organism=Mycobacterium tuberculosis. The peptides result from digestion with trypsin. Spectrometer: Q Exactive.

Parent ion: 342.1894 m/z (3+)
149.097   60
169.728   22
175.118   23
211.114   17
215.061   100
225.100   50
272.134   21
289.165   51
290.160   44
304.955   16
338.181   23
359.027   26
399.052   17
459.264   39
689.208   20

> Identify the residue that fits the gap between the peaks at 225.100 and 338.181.
Spacing 113.081 -> leucine or isoleucine (L/I), residue mass 113.084.

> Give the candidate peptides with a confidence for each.
1) HSLIDGINR - confident

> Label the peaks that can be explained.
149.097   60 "unassigned"
169.728   22 "unassigned"
175.118   23 "y1"
211.114   17 "unassigned"
215.061   100 "unassigned"
225.100   50 "b2"
272.134   21 "y2-NH3"
289.165   51 "y2"
290.160   44 "unassigned"
304.955   16 "unassigned"
338.181   23 "b3"
359.027   26 "unassigned"
399.052   17 "unassigned"
459.264   39 "y4"
689.208   20 "unassigned"

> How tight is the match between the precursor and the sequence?
Calculated m/z 342.1893 implies an error of +0.2 ppm.

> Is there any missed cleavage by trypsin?
No missed sites.

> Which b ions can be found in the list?
b2 and b3.